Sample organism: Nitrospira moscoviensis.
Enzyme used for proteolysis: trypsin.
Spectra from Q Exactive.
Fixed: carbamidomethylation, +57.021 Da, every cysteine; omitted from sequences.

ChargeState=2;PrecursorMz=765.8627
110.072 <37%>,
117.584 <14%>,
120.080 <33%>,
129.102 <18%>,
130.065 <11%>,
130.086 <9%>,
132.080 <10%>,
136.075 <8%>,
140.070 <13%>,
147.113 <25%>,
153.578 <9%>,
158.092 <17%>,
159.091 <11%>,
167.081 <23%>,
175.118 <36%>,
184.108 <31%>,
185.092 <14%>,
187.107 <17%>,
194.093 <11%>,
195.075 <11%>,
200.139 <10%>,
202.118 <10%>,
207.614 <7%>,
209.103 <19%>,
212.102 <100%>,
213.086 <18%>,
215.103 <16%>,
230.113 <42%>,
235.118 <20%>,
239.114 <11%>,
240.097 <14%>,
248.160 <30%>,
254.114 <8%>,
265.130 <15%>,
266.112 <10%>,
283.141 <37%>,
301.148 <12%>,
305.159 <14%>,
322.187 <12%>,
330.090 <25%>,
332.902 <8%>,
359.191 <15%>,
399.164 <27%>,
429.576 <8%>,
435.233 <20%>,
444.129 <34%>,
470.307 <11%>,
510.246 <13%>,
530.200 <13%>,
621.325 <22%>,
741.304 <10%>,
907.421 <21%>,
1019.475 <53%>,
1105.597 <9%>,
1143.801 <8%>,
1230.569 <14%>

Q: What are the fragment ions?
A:
y1 147.113
y2 248.160
y5 621.325
y8 1019.475
y8(2+) 510.246
y10 1230.569
b2 230.113
b3 301.148
y1-H2O 129.102
y1-NH3 130.086
y3-H2O 359.191
b2-H2O 212.102
b2-NH3 213.086
b3-H2O 283.141
a2 202.118
internal-PWD 399.164
internal-PNPWDM 741.304
immonium W 159.091

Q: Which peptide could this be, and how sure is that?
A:
1. QTAPNPWDMIETK (confident)

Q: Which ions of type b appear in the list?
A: b2 and b3.

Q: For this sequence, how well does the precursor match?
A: Calculated m/z: 765.8665; error: -4.9 ppm.

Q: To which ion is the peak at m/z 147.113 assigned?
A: m/z: 147.113 | Ion: y1 | Description: the last residue (K), charge 1+